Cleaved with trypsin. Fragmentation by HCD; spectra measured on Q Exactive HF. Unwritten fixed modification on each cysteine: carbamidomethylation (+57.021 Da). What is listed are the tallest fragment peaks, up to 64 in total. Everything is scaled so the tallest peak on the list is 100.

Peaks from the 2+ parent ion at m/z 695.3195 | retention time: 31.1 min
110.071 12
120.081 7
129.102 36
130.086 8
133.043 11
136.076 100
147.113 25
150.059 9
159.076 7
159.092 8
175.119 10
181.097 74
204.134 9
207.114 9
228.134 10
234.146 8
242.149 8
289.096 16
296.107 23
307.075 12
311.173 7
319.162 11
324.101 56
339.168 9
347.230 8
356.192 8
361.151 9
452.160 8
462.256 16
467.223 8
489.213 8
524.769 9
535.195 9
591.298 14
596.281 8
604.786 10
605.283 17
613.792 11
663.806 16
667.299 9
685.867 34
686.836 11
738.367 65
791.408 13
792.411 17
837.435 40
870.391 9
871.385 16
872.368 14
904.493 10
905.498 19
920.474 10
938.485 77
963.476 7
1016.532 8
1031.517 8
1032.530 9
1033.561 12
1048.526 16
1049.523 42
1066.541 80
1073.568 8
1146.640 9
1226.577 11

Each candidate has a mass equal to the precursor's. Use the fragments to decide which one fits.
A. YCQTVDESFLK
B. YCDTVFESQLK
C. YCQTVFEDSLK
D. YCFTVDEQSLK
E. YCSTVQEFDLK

C, sequence YCQTVFEDSLK. Match counts for b and y ions: 9 for A, 5 for B, 12 for C, 6 for D and 5 for E.

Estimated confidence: secure
Annotation: 120.081: imm. F, 129.102: y1-H2O+, 130.086: y1-NH3+, 133.043: imm. C(cam), 136.076: imm. Y, 147.113: y1+, 289.096: internal CQ, 296.107: a2+, 324.101: b2+, 347.230: y3+, 452.160: b3+, 462.256: y4+, 489.213: internal CQTV, 524.769: y9-H2O++, 535.195: b4-H2O+, 591.298: y5+, 604.786: y10-H2O++, 613.792: y10++, 738.367: y6+, 837.435: y7+, 920.474: y8-H2O+, 938.485: y8+, 1048.526: y9-H2O+, 1049.523: y9-NH3+, 1066.541: y9+, 1226.577: y10+